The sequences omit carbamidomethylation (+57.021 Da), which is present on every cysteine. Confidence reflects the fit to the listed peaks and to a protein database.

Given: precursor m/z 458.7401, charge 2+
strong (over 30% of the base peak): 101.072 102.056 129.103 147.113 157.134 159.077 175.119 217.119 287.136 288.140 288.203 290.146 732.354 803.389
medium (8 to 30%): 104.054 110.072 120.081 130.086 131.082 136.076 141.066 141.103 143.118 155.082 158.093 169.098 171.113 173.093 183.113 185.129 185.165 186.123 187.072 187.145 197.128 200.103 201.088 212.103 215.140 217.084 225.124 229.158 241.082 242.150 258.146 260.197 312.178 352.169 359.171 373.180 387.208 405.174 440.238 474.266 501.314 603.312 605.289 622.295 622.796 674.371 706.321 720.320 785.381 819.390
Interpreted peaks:
102.056: Imm-E
157.134: a(2)
158.093: y(1)-NH3
175.119: y(1)
185.129: b(2)
288.203: y(2)
474.266: y(4)
603.312: y(5)
732.354: y(6)
785.381: y(7)-H2O
803.389: y(7)
Assignment: IAEEADIR, probability 95%; alternatively LAEEVAER, probability 5%
Modified residues: none
Calculated monoisotopic mass: 915.4662 Da
Explained intensity: 28%
Bonds covered: 6 of 7
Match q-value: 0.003
Measured neutral mass: 915.466 Da
Specificity: one end was not made by the enzyme
Residues the ladder does not order: A5-D6

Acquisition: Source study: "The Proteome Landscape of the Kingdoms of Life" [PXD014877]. Cleaved with trypsin. Peptides were fragmented with HCD and the spectra were recorded on Q Exactive.